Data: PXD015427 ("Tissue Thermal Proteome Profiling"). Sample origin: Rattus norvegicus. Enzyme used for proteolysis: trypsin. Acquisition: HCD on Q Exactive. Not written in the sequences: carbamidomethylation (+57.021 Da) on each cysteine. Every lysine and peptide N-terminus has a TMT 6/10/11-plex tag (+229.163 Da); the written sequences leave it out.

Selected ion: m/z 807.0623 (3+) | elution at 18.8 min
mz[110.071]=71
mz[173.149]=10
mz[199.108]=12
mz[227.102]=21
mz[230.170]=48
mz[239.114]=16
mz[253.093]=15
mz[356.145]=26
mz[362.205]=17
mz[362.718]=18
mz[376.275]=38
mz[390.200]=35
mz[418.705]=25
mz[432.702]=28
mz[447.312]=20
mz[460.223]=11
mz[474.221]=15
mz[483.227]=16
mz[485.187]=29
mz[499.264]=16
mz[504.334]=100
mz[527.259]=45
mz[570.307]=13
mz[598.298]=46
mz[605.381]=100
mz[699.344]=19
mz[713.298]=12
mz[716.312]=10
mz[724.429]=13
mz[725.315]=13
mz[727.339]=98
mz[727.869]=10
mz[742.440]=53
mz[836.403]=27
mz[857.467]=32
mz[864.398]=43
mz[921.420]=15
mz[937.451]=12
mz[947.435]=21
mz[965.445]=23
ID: CHAEHTPEEEIDHTGAK
Estimated probability: 0.99
PTMs: only the fixed ones | Elemental formula: C96[13C]8H161N27[15N]2O35S | Calculated monoisotopic mass: 2418.1640 Da | Intensity explained: 95% | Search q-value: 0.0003 | Species: Rattus norvegicus | Precursor neutral mass: 2418.165 Da | Order not shown by the fragments: P7-E10
Assignments:
mz[110.071]=71 [imm H]
mz[173.149]=10 [n/a]
mz[199.108]=12 [internal TP]
mz[227.102]=21 [internal PE]
mz[230.170]=48 [tag ion]
mz[239.114]=16 [internal HT]
mz[253.093]=15 [internal DH]
mz[356.145]=26 [internal PEE]
mz[362.205]=17 [a1]
mz[362.718]=18 [y5-H2O^2]
mz[376.275]=38 [y1]
mz[390.200]=35 [b1]
mz[418.705]=25 [n/a]
mz[432.702]=28 [b5^2]
mz[447.312]=20 [y2]
mz[460.223]=11 [n/a]
mz[474.221]=15 [b6-H2O^2]
mz[483.227]=16 [b6^2]
mz[485.187]=29 [internal PEEE]
mz[499.264]=16 [a2]
mz[504.334]=100 [y3]
mz[527.259]=45 [b2]
mz[570.307]=13 [a3]
mz[598.298]=46 [b3]
mz[605.381]=100 [y4]
mz[699.344]=19 [a4]
mz[713.298]=12 [internal PEEEID]
mz[716.312]=10 [b10-H2O^2]
mz[724.429]=13 [y5-H2O]
mz[725.315]=13 [b10^2]
mz[727.339]=98 [b4]
mz[727.869]=10 [y11^2]
mz[742.440]=53 [y5]
mz[836.403]=27 [a5]
mz[857.467]=32 [y6]
mz[864.398]=43 [b5]
mz[921.420]=15 [n/a]
mz[937.451]=12 [a6]
mz[947.435]=21 [b6-H2O]
mz[965.445]=23 [b6]